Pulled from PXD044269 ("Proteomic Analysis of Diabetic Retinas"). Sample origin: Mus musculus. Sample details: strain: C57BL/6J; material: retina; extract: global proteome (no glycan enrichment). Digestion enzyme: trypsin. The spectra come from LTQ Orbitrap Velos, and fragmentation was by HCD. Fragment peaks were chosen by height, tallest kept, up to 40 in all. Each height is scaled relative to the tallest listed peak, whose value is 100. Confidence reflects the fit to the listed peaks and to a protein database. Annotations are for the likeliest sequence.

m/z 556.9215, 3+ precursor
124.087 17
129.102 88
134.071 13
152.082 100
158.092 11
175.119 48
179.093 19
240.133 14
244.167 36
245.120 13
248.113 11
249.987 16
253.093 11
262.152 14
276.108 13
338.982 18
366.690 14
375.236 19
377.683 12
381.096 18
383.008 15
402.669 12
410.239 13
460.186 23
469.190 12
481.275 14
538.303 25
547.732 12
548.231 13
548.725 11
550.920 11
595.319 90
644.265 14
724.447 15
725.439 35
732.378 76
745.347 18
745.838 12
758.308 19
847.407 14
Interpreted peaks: [(175.119, "y(1) +R"), (262.152, "y(2) +S"), (375.236, "y(3) +I"), (538.303, "y(4) +Y"), (595.319, "y(5) +G"), (732.378, "y(6) +H"), (366.690, "y(6)(2+)"), (847.407, "y(7) +D"), (745.347, "y(12)(2+)"), (469.190, "b(7)(2+)"), (158.092, "y(1)-17"), (245.120, "y(2)-17"), (276.108, "b(2)-18"), (402.669, "b(6)-18(2+)"), (460.186, "b(7)-18(2+)"), (152.082, "a(1)"), (550.920, "precursor-18(3+)"), (253.093, "DH internal")]
Best hit: [+42.0106]-HNERQDDHGYISR
Est. probability: 90%
Alternative assignments: none
Error: +1.6 ppm | Explained intensity: 55% | Bond coverage: 8 of 12 | Source protein: Alpha-crystallin A chain (Cryaa, P24622) | Protein positions: 123-135 | Protein's organism: Mus musculus | Stretches of unproven order: N2-D6